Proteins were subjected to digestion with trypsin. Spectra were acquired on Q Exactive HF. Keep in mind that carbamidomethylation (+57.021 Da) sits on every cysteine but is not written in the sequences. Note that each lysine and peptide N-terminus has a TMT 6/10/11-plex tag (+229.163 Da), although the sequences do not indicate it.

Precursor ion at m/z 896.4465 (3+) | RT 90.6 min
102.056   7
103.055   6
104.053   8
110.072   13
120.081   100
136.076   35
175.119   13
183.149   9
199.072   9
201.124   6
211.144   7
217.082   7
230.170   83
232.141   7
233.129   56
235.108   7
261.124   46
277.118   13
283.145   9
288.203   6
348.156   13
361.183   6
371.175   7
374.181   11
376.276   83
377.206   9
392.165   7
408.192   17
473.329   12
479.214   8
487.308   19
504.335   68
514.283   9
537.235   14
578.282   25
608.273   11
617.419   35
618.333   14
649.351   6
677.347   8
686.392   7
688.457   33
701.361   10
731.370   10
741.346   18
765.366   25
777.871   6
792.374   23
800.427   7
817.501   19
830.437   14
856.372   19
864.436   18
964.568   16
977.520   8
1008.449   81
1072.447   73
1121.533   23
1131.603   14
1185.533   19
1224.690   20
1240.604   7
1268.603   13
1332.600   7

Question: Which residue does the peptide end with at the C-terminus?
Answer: K, lysine.

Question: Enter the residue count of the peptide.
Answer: It contains 18 residues.

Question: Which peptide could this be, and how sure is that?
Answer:
1. M(+15.99)SNYDTDLFMPYFEAIQK, near certain

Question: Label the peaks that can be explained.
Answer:
mz,ion
102.056,imm E
104.053,imm M
120.081,imm F
136.076,imm Y
199.072,int. DT-H2O
217.082,int. DT
230.170,tag ion
233.129,int. PY-CO
261.124,int. PY
277.118,int. FE
348.156,int. FEA
376.276,y1
377.206,b1
392.165,int. MPY
408.192,int. PYF
487.308,y2-NH3
504.335,y2
514.283,b3-CH4SO
537.235,int. PYFE
578.282,b3
608.273,int. PYFEA
617.419,y3
677.347,b4-CH4SO
688.457,y4
741.346,b4
792.374,b5-CH4SO
817.501,y5
856.372,b5
964.568,y6
1008.449,b7-CH4SO
1072.447,b7
1121.533,b8-CH4SO
1185.533,b8
1224.690,y8
1268.603,b9-CH4SO
1332.600,b9

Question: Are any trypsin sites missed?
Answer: None.